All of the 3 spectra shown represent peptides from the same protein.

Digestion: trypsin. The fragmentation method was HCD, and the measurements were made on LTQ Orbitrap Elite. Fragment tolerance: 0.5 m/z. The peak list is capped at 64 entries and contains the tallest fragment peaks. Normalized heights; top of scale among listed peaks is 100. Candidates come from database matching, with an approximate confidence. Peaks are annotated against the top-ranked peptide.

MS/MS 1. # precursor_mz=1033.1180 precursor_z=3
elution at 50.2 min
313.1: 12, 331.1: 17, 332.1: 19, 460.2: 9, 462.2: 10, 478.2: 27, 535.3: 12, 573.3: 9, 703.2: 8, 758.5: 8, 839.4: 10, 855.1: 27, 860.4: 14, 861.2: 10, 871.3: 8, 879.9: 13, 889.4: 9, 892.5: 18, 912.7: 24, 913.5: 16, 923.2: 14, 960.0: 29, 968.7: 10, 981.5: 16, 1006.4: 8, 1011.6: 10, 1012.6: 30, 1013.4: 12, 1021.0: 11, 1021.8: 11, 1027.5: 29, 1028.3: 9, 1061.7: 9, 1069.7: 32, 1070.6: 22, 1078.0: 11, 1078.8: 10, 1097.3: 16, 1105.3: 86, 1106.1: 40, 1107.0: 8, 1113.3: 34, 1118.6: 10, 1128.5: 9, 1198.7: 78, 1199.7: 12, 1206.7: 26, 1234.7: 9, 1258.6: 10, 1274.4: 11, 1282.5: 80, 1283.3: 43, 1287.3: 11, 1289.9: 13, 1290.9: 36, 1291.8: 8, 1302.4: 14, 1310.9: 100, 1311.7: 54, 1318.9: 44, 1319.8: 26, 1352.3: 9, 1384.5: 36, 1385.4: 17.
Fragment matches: {"y3": 332.1, "y5": 573.3, "y9": 981.5, "y10": 1118.6, "y16 2+": 912.7, "y18 2+": 1012.6, "y19 2+": 1069.7, "y20 2+": 1105.3, "y23 2+": 1282.5, "y24 2+": 1310.9, "y25 2+": 1384.5, "y25 3+": 923.2, "b3": 331.1, "b4": 478.2, "b5": 535.3, "b7": 703.2, "b8": 889.4, "b12": 1274.4, "b3-H2O": 313.1, "b4-H2O": 460.2, "b8-H2O": 871.3}
Top hit: DSQM(ox)GPAWANSLFEDNAEHGYGMQLGQK
Confidence in the match: 99%

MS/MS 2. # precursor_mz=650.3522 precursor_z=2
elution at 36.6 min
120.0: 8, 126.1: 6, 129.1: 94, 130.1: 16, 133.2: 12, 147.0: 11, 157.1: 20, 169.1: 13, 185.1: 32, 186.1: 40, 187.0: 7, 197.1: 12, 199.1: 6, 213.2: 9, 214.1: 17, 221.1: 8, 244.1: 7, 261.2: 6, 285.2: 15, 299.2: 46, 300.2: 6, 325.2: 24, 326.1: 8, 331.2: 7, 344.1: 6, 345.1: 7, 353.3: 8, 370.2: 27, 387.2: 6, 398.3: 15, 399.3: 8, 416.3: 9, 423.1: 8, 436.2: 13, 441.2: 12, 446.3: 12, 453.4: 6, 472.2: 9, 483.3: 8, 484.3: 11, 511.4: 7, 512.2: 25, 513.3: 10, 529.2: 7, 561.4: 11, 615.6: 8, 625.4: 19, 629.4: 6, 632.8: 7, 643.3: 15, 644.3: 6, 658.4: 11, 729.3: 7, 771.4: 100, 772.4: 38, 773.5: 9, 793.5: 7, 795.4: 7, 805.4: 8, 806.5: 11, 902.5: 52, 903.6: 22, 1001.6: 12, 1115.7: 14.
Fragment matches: {"y1": 147.0, "y3": 331.2, "y4": 446.3, "y5": 561.4, "y7": 771.4, "y8": 902.5, "y9": 1001.6, "y10": 1115.7, "b2": 185.1, "b3": 299.2, "b4": 398.3, "b5": 529.2, "y1-H2O": 129.1, "b5-H2O": 511.4, "b5-NH3": 512.2, "a2": 157.1, "a4": 370.2, "b5-NH3 isotope": 513.3, "y7 isotope": 772.4, "y8 isotope": 903.6}
Top hit: LANVMPIDDAIK
Confidence in the match: 99%

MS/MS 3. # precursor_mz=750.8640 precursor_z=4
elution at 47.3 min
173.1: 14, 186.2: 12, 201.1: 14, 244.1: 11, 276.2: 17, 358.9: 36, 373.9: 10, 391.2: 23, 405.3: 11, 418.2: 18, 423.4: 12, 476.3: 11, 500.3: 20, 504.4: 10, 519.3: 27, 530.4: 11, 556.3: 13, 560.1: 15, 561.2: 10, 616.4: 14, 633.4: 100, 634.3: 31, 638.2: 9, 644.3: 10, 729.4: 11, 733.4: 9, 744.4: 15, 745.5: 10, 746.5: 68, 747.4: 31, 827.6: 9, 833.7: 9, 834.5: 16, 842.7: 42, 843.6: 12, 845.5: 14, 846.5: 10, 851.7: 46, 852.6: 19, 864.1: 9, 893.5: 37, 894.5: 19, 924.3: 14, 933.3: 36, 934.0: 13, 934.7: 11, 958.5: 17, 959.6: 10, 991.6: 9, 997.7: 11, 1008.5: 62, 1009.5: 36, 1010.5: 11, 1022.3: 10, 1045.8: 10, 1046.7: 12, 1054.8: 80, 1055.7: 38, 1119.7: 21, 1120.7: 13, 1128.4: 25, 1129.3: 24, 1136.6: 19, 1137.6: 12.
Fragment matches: {"y2": 276.2, "y3": 405.3, "y4": 519.3, "y5": 633.4, "y7": 893.5, "y8": 1008.5, "y9": 1136.6, "y15 2+": 864.1, "y18 2+": 1022.3, "b2": 201.1, "b5": 500.3, "b7": 744.4, "b8": 845.5, "b8 2+": 423.4, "b9": 958.5, "b10 2+": 530.4, "b12 2+": 638.2, "b17 2+": 851.7, "b18 2+": 933.3, "b20 2+": 1054.8, "b21 2+": 1128.4, "a2": 173.1, "y6-NH3 or y12 2+": 729.4, "y5 isotope": 634.3, "b7 isotope": 745.5, "y7 isotope": 894.5, "b9 isotope": 959.6, "y8 isotope": 1009.5, "y9 isotope": 1137.6}
Top hit: AEGKNPFTLTSKPGDGTYQDFLNNETR
Confidence in the match: 99%

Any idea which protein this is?
Pyruvate:ferredoxin oxidoreductase (Ccel_0016, B8I3S7, Ruminiclostridium cellulolyticum).

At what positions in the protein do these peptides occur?
LANVMPIDDAIK (571-582), DSQMGPAWANSLFEDNAEHGYGMQLGQK (865-892), AEGKNPFTLTSKPGDGTYQDFLNNETR (1119-1145).

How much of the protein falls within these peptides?
6% coverage, from 67 of 1183 residues.